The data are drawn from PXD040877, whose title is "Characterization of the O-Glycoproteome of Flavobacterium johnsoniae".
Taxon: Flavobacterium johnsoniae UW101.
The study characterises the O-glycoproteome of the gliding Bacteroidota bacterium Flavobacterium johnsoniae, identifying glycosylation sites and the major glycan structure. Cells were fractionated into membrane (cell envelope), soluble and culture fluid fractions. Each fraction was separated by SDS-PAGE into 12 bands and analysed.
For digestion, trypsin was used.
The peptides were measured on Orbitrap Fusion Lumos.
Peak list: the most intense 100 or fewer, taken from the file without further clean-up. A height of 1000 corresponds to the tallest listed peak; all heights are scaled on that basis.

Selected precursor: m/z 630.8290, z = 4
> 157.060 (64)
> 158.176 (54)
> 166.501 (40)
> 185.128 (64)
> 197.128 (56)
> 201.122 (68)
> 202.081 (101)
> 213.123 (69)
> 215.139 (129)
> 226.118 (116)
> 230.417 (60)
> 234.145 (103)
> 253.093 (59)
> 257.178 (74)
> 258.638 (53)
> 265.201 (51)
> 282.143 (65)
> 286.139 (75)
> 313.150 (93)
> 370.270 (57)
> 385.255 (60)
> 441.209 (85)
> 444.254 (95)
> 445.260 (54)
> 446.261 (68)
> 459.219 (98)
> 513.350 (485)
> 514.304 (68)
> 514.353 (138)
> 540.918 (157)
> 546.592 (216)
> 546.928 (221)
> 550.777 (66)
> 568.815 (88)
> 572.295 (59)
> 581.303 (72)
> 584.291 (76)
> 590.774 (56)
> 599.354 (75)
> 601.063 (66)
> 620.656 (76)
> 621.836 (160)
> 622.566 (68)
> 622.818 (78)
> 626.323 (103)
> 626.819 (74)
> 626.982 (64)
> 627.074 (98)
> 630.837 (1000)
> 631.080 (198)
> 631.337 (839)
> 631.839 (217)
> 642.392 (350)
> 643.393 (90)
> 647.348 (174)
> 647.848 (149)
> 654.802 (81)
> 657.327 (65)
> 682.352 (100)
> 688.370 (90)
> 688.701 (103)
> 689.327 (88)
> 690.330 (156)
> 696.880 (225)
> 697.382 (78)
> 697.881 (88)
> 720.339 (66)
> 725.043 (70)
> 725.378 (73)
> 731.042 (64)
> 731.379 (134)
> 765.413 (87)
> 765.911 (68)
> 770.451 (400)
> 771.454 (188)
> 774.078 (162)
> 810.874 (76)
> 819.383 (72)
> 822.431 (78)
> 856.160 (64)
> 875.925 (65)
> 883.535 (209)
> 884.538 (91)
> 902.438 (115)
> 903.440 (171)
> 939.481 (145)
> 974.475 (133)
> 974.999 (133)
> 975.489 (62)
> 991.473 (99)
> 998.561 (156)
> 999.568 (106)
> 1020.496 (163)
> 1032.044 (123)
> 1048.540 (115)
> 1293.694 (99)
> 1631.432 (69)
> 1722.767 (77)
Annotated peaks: int LA = 185.128, b2 = 202.081, int HD = 253.093, y4++ = 257.178, b3-NH3 = 313.150, b4-H2O = 441.209, b4 = 459.219, y4 = 513.350, y4 M+1 = 514.353, b15+++ = 546.592, b15+++ M+1 = 546.928, b16+++ = 584.291, precursor-H2O++++ = 626.323, y5 = 642.392, y5 M+1 = 643.393, y11++ = 647.348, y11++ M+1 = 647.848, y12-NH3++ = 688.370, y12++ = 696.880, y12++ M+1 = 697.382, y12++ M+2 = 697.881, y19+++ = 731.042, y19+++ M+1 = 731.379, y13++ = 765.413, y13++ M+1 = 765.911, y6 = 770.451, y6 M+1 = 771.454, b15-NH3++ = 810.874, b15++ = 819.383, y14++ = 822.431, b16++ = 875.925, y7 = 883.535, y7 M+1 = 884.538, y16++ = 939.481, y17++ = 974.999, b9 = 991.473, y8 = 998.561, y8 M+1 = 999.568, y11 = 1293.694
Likeliest peptide: SNKELASFNHVASHDLQEPLRK
Confidence: confident, 99%
Theoretical neutral mass: 2519.2881 Da; Precursor mass error: -0.5 ppm; Intensity explained: 43%; Bonds covered: 14 of 21; Protein: histidine kinase (Fjoh_2316, A5FHH5); Precursor neutral mass: 2519.287 Da; Order not fixed by the main ion series: S1-N2, S7-F8, A12-H14, P19-K22